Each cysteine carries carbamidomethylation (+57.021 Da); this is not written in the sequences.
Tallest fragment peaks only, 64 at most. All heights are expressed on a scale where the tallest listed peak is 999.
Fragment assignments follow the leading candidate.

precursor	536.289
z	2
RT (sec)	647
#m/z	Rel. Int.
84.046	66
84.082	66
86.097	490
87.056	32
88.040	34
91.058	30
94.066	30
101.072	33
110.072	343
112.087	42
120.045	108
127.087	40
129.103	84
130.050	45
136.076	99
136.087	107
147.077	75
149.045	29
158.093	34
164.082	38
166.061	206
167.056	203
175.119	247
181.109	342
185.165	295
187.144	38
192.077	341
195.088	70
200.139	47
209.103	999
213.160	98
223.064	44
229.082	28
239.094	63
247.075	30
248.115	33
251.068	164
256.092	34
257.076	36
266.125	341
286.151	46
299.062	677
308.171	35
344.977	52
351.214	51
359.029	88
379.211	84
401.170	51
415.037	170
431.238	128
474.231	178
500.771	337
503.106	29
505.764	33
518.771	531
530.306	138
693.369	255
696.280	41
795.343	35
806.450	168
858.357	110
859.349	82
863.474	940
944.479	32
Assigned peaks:
* 84.05 = imm. Q-NH3
* 86.10 = imm. L/I
* 101.07 = imm. Q
* 110.07 = imm. H
* 112.09 = imm. R-NH3
* 136.08 = imm. Y
* 158.09 = y1-NH3
* 175.12 = y1
* 181.11 = a2
* 195.09 = HG internal
* 209.10 = b2
* 248.12 = b3-H2O
* 266.13 = b3
* 286.15 = y2-NH3
* 308.17 = HGL internal
* 351.21 = a4
* 379.21 = b4
* 431.24 = y4
* 500.77 = y9++
* 530.31 = y5
* 693.37 = y6
* 806.45 = y7
* 863.47 = y8
Interpretation: AHGLYVGAQR
Match probability: 99%
Modifications: none | Elemental formula: C47H74N16O13 | Calculated mass: 1070.5621 Da | Intensity explained: 54% | Cleavages seen: 7 of 9 | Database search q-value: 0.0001 | Protein match: Phosphoglucomutase/phosphomannomutase (MXAN_5717, Q1D0G8) | Taxon: Myxococcus xanthus | Neutral mass: 1070.563 Da

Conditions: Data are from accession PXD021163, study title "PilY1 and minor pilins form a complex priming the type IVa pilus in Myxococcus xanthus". This sample is of Myxococcus xanthus DK 1622 origin. Sample details: strain: DK1622 derivative. Proteolysis was carried out with trypsin. MS used: Q Exactive.